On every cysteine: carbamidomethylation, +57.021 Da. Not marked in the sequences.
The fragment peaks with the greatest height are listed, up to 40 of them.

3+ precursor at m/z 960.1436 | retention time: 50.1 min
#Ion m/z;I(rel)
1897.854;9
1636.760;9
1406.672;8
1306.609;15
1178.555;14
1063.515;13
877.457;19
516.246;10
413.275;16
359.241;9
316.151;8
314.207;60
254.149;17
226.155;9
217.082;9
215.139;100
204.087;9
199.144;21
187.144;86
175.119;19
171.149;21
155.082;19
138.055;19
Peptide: TIVVVDTPGVFDTEVQDADTCKEIAR (prob. 90%)
Modifications: only the fixed ones; Chemical formula: C123H200N32O45S; Precursor mass error: +0.8 ppm; Explained intensity: 90%; Backbone bonds with an ion: 10 of 25
Marked peaks: int(PG) (155.082) | int(VV-CO) (171.149) | y1 (175.119) | a2 (187.144) | int(VV) (199.144) | b2 (215.139) | int(DT) (217.082) | int(PGV) (254.149) | b3 (314.207) | int(VDT) (316.151) | y3 (359.241) | b4 (413.275) | int(PGVFD) (516.246) | y7 (877.457) | y9 (1063.515) | y10 (1178.555) | y11 (1306.609) | y16 (1897.854)

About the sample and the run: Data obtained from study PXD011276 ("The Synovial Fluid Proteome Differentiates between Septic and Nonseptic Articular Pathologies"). Taxonomy: Equus caballus. The sample: material: synovial fluid; health: healthy; collection: post mortem, abattoir; extract: ProteoMiner low-abundance protein enrichment, on-bead tryptic digest. The sample was digested using trypsin. These spectra were measured on Q Exactive.